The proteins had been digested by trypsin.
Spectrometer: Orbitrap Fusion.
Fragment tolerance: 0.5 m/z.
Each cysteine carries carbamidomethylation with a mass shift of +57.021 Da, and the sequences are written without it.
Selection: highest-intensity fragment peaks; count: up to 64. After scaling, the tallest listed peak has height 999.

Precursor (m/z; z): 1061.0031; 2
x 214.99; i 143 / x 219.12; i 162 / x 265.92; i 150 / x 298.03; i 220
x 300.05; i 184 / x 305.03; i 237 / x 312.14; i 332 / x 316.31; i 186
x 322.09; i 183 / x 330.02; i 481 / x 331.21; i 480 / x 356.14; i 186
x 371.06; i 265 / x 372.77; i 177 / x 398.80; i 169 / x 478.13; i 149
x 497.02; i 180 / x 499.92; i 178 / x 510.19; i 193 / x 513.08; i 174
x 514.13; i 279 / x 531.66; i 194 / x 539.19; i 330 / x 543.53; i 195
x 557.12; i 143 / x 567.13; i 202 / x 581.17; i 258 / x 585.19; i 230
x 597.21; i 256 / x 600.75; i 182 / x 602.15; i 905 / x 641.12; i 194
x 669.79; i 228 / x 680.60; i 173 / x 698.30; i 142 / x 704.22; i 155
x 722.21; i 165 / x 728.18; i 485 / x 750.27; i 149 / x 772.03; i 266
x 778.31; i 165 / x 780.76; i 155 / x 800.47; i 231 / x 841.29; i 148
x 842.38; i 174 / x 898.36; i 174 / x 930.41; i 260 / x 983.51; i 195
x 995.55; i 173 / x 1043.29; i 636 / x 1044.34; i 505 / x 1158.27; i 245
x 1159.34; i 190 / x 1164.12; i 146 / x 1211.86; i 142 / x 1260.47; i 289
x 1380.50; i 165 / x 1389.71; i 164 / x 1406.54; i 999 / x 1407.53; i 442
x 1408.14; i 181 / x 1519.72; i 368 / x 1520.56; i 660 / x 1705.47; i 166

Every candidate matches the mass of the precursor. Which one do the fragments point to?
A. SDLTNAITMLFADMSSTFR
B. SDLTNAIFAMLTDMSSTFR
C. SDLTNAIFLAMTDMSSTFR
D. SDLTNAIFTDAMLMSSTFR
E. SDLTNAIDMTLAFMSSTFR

D
Matching b and y ions: 10 for A, 10 for B, 10 for C, 13 for D and 11 for E.

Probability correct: 99%
Interpreted peaks: 322.09 (y2) | 510.19 (y4) | 597.21 (y5) | 728.18 (y6) | 841.29 (y7) | 1043.29 (y9) | 1158.27 (y10) | 1406.54 (y12) | 704.22 (y12(2+)) | 1519.72 (y13) | 602.15 (b6) | 305.03 (y2-NH3) | 298.03 (b3-H2O) | 513.08 (b5-H2O) | 514.13 (b5-NH3) | 585.19 (b6-NH3) | 698.30 (b7-NH3) | 1044.34 (y9+i) | 1159.34 (y10+i) | 1407.53 (y12+i)